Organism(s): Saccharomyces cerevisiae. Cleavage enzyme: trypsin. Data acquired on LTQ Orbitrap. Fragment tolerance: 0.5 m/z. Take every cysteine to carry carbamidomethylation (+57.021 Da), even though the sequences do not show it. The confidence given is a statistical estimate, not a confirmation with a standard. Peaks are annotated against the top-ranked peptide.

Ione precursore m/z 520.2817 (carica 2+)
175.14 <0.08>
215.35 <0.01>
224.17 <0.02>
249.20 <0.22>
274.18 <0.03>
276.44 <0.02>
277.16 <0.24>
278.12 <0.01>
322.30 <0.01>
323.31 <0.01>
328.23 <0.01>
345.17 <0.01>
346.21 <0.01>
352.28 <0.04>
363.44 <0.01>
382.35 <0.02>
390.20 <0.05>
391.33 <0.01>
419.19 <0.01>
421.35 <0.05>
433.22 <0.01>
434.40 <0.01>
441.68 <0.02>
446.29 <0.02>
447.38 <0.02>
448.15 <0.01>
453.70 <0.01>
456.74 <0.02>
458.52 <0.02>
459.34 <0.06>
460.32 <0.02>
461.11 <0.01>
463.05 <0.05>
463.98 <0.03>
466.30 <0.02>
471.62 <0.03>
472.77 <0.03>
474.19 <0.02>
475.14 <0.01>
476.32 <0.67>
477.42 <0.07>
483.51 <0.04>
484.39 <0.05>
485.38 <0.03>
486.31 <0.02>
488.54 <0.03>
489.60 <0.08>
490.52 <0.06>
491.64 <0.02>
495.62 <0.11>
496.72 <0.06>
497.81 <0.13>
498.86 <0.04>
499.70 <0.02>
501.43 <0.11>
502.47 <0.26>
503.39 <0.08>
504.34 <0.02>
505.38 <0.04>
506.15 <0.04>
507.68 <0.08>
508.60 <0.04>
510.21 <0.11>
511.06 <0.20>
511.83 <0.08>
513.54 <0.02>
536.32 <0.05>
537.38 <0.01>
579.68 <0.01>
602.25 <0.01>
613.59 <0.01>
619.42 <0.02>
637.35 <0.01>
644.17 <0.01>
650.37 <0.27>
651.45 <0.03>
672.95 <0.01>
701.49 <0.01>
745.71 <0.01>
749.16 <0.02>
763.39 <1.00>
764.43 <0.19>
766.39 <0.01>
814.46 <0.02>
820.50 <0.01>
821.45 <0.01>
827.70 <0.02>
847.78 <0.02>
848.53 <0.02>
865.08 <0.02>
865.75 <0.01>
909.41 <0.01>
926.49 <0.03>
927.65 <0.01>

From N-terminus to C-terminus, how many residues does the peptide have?
It has 8 residues.

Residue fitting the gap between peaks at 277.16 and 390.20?
The two peaks differ by 113.04; this matches leucine or isoleucine (L/I), residue mass 113.08.

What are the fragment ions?
y_1 +R at 175.14, y_2 +V at 274.18, y_3 +F at 421.35, y_4 +D at 536.32, y_5 +N at 650.37, y_6 +L at 763.39, y_6^2 at 382.35, y_7 +Y at 926.49, b_2 +LY at 277.16, b_3 +L at 390.20, b_4 +N at 504.34, b_5 +D at 619.42, a_2 at 249.20, a_4 at 476.32, precursor-H2O^2 at 511.06, b_3 iso1 at 391.33, y_4 iso1 at 537.38, y_5 iso1 at 651.45, y_6 iso1 at 764.43, y_7 iso1 at 927.65

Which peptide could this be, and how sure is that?
1. LYLNDFVR, confident

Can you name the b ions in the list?
b2, b3, b4 and b5.

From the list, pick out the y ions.
y1, y2, y3, y4, y5, y6 and y7.